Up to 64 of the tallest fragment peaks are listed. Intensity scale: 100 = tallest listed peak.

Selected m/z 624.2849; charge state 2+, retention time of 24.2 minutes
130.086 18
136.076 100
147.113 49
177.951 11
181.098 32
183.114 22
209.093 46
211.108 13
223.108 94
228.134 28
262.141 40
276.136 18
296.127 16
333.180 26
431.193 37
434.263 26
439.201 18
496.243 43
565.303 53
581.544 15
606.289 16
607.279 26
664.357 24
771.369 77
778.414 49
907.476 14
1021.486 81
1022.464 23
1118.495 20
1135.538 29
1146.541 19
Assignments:
130.09,y1-17
136.08,imm Y
147.11,y1
209.09,b2-18
262.14,y2
276.14,int. FQ
296.13,b3-18
333.18,y3
439.20,int. YFQ
496.24,y4
606.29,y5-18
607.28,y5-17
771.37,y6
Best match: EPSYFQYADK, very strong, 99%
Mods: none
Chemical formula: C58H78N12O19
Matched intensity: 46%
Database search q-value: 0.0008
Order not fixed by the main ion series: E1-Y4, F5-Q6

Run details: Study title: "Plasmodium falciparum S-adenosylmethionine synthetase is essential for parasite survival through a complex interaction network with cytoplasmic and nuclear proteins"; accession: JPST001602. Experimental condition: organism: Plasmodium falciparum; strain: NF54; extract: streptavidin pull-down of biotinylated proteins; method: nanoLC-MS/MS Orbitrap Exploris 480 DDA positive mode. The protease here was trypsin. Precursors were fragmented using HCD.